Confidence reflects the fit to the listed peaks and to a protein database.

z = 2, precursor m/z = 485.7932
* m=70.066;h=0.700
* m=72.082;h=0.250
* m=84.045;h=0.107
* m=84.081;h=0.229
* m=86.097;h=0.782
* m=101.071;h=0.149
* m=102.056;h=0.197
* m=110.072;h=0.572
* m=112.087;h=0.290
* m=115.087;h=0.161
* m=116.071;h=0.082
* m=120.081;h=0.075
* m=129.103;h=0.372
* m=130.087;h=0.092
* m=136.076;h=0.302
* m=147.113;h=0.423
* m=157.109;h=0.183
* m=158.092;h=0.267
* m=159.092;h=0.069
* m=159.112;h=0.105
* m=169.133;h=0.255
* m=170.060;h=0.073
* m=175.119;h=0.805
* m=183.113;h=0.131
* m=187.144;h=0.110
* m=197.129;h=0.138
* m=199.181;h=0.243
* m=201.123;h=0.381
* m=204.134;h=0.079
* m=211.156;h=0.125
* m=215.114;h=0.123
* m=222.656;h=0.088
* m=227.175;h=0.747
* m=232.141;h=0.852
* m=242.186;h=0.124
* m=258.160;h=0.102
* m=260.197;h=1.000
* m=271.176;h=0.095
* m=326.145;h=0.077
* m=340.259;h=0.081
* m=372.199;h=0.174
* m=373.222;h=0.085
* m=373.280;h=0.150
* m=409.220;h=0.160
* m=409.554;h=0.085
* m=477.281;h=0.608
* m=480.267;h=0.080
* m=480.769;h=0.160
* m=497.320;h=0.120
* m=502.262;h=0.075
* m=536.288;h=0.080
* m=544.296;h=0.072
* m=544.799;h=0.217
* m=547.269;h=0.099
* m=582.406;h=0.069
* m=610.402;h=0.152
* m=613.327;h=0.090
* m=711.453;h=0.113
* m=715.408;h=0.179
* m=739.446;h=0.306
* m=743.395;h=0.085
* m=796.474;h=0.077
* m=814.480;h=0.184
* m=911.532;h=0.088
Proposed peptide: RVAGLIEGR
Estimated probability: 90%
Competing matches: RIVGALEGR (10%)
More than one peptide fits the precursor and some of the fragments.
Molecular formula: C41H75N15O12
Calculated monoisotopic mass: 969.5720 Da
From protein: Lipoprotein (MXAN_4400, Q1D450)
Residues: 147-155
Interpreted peaks (top candidate):
y2	232.14
y1	175.12
imm L/I	86.10
precursor-NH3(2+)	477.28
b7	739.45
imm R-NH3	112.09
y1-NH3	158.09
imm V	72.08
imm E	102.06
y8	814.48
y1-H2O	157.11
y7	715.41
b6	610.40
y2-NH3	215.11
b5	497.32
a7	711.45
imm E-H2O	84.05
b8	796.47
a6	582.41

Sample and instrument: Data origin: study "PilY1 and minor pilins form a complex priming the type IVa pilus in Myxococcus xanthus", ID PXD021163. Material from Myxococcus xanthus DK 1622 was analysed. Experimental condition: strain: DK1622 derivative. The proteins had been digested by trypsin. The instrument used was Q Exactive.